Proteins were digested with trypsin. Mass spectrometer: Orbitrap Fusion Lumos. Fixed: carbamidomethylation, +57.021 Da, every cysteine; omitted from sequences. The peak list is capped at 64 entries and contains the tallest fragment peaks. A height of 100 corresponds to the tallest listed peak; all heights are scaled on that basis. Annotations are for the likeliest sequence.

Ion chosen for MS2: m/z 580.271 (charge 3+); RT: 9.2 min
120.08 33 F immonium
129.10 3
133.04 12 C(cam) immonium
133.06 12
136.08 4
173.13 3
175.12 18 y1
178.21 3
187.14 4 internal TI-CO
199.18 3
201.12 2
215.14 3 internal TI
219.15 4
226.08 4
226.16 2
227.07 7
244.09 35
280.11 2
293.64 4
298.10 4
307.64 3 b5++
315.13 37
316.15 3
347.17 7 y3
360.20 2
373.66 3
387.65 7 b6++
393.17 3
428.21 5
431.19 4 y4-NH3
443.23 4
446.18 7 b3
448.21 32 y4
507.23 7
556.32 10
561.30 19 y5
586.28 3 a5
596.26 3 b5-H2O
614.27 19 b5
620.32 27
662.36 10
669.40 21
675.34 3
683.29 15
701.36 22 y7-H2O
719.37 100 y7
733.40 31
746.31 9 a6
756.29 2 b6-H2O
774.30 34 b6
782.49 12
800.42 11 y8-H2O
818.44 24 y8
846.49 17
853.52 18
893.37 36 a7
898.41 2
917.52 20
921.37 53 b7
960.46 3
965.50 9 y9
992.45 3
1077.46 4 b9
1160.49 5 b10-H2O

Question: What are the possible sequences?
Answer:
1) ERCPACFVGTITGDR | very strong

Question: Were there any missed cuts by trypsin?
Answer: Missed cleavage count: 1; located after R2.

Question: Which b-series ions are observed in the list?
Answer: b3, b5, b6, b7 and b9.

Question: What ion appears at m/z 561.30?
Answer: The peak at m/z 561.30 is y5: the last 5 residues (ITGDR), charge 1+.

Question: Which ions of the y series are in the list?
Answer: y1, y3, y4, y5, y7, y8 and y9.